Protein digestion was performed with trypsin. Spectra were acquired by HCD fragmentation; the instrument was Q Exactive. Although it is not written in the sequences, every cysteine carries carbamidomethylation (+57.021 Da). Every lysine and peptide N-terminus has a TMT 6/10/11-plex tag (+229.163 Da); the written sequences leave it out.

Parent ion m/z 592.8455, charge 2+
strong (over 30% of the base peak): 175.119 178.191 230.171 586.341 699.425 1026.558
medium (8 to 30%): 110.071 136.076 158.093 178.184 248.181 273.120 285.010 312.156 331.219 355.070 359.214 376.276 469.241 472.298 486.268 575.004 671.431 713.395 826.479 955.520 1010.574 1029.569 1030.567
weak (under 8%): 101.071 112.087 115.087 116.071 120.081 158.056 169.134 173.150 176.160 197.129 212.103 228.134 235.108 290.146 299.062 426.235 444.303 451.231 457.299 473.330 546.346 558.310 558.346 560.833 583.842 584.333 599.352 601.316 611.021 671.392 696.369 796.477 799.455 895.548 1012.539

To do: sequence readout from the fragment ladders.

Precursor at m/z 592.8455 and 2+, hence neutral mass 1183.676 Da.

Reading the y ions from the C-terminus, with water plus a proton (19.018) as the start:
y1 175.119: +156.101 = R
y2 290.146: +115.027 = D
y4 486.268: +196.122 = a gap that could be P + V
y5 599.352: +113.084 = L/I
y6 713.395: +114.043 = N
y7 826.479: +113.084 = L/I
Gap from the last y ion to MH+: 358.20 = E with the terminal +229.16

b ions read from the N-terminal end; the starting point is a proton (1.007):
b1 359.214: +358.207 = E with the terminal +229.16
b2 472.298: +113.084 = L/I
b3 586.341: +114.043 = N
b4 699.425: +113.084 = L/I
b5 796.477: +97.052 = P
b6 895.548: +99.071 = V
b7 1010.574: +115.026 = D
Step from the last b ion to MH+ less water: 156.10 = R

Peptide matched to the spectrum: ELNLPVDR, computed mass 1183.676 Da. These steps cannot tell L from I.

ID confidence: 99%
Annotation:
m/z 112.087: R-NH3 immonium
m/z 158.093: y1-NH3
m/z 169.134: internal PV-CO
m/z 175.119: y1
m/z 197.129: internal PV
m/z 228.134: internal LN
m/z 230.171: cleaved tag
m/z 273.120: y2-NH3
m/z 290.146: y2
m/z 312.156: internal PVD
m/z 331.219: a1
m/z 359.214: b1
m/z 444.303: a2
m/z 469.241: y4-NH3
m/z 472.298: b2
m/z 486.268: y4
m/z 558.346: a3
m/z 583.842: precursor-H2O^2+
m/z 584.333: precursor-NH3^2+
m/z 586.341: b3
m/z 599.352: y5
m/z 671.431: a4
m/z 696.369: y6-NH3
m/z 699.425: b4
m/z 713.395: y6
m/z 796.477: b5
m/z 826.479: y7
m/z 895.548: b6
m/z 1010.574: b7